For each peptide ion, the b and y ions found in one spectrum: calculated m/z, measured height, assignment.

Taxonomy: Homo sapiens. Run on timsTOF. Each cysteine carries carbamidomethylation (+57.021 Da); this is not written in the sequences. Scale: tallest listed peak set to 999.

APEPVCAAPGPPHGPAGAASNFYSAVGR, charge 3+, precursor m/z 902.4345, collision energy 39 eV
Peak: 298.140 / 605 b3
Peak: 494.261 / 91 b5
Peak: 641.306 / 999 b13^2+
Peak: 652.341 / 616 y6
Peak: 669.817 / 878 b14^2+
Peak: 725.329 / 717 b7
Peak: 950.440 / 363 b10
Peak: 955.469 / 908 y20^2+
Peak: 990.987 / 656 y21^2+
Peak: 1026.506 / 545 y22^2+
Peak: 1071.522 / 333 y10
Peak: 1106.521 / 545 y23^2+
Peak: 1204.582 / 565 y25^2+
Peak: 1269.103 / 919 y26^2+

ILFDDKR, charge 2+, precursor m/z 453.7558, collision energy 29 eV
Peak: 303.214 / 400 y2
Peak: 418.241 / 519 y3
Peak: 533.268 / 330 y4
Peak: 680.336 / 999 y5
Peak: 793.420 / 550 y6

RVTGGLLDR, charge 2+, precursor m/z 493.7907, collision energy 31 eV
Peak: 471.267 / 999 b5
Peak: 573.336 / 483 y5
Peak: 584.352 / 549 b6
Peak: 630.357 / 692 y6
Peak: 697.436 / 571 b7
Peak: 731.405 / 538 y7
Peak: 812.462 / 746 b8
Peak: 830.473 / 900 y8

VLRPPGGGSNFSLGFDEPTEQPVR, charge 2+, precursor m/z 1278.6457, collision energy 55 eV
Peak: 369.261 / 999 b3
Peak: 499.299 / 896 y4
Peak: 620.388 / 546 b6
Peak: 826.442 / 536 y7
Peak: 955.484 / 566 y8

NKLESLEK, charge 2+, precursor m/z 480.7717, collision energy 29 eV
Peak: 276.155 / 401 y2
Peak: 356.229 / 734 b3
Peak: 389.239 / 487 y3
Peak: 476.271 / 789 y4
Peak: 485.272 / 462 b4
Peak: 572.304 / 413 b5
Peak: 605.314 / 999 y5
Peak: 685.388 / 389 b6
Peak: 718.398 / 579 y6
Peak: 814.430 / 351 b7
Peak: 846.493 / 321 y7

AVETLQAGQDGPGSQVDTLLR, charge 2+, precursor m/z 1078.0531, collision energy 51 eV
Peak: 288.203 / 814 y2
Peak: 300.155 / 865 b3
Peak: 401.203 / 443 b4
Peak: 502.335 / 917 y4
Peak: 514.287 / 474 b5
Peak: 617.362 / 494 y5
Peak: 642.346 / 711 b6
Peak: 713.383 / 947 b7
Peak: 716.430 / 484 y6
Peak: 770.404 / 196 b8
Peak: 844.489 / 443 y7
Peak: 898.463 / 669 b9
Peak: 988.542 / 113 y9
Peak: 1013.490 / 999 b10
Peak: 1070.511 / 566 b11
Peak: 1085.595 / 216 y10
Peak: 1142.616 / 628 y11
Peak: 1224.585 / 185 b13
Peak: 1257.643 / 288 y12
Peak: 1385.702 / 783 y13
Peak: 1442.723 / 587 y14

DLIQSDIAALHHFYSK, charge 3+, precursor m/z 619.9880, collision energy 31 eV
Peak: 229.118 / 333 b2
Peak: 397.208 / 149 y3
Peak: 537.280 / 65 y9^2+
Peak: 544.277 / 358 y4
Peak: 593.822 / 418 y10^2+
Peak: 651.336 / 353 y11^2+
Peak: 681.336 / 124 y5
Peak: 694.852 / 452 y12^2+
Peak: 758.881 / 522 y13^2+
Peak: 815.423 / 999 y14^2+
Peak: 818.394 / 313 y6
Peak: 856.426 / 114 b15^2+
Peak: 931.478 / 432 y7
Peak: 1002.516 / 184 y8
Peak: 1073.553 / 253 y9
Peak: 1186.637 / 214 y10
Peak: 1388.696 / 104 y12

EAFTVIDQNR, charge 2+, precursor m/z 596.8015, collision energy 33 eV
Peak: 348.155 / 260 b3
Peak: 417.220 / 216 y3
Peak: 449.203 / 269 b4
Peak: 532.247 / 639 y4
Peak: 645.331 / 999 y5
Peak: 744.400 / 426 y6
Peak: 845.448 / 279 y7
Peak: 904.441 / 144 b8
Peak: 992.516 / 100 y8

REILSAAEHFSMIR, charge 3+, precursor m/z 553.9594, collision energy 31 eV
Peak: 395.705 / 197 y6^2+
Peak: 399.235 / 197 b3
Peak: 419.243 / 80 y3
Peak: 504.267 / 200 b9^2+
Peak: 506.276 / 999 y4
Peak: 512.319 / 262 b4
Peak: 577.801 / 253 b10^2+
Peak: 599.351 / 85 b5
Peak: 621.317 / 200 b11^2+
Peak: 631.322 / 253 y11^2+
Peak: 653.344 / 206 y5
Peak: 670.388 / 333 b6
Peak: 686.838 / 218 b12^2+
Peak: 687.864 / 159 y12^2+
Peak: 741.425 / 292 b7
Peak: 790.403 / 371 y6
Peak: 870.468 / 401 b8
Peak: 919.445 / 156 y7
Peak: 990.483 / 74 y8
Peak: 1148.552 / 118 y10

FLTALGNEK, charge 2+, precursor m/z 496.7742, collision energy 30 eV
Peak: 390.198 / 503 y3
Peak: 433.245 / 793 b4
Peak: 447.220 / 694 y4
Peak: 546.329 / 380 b5
Peak: 560.304 / 471 y5
Peak: 631.341 / 999 y6
Peak: 717.393 / 355 b7
Peak: 732.389 / 83 y7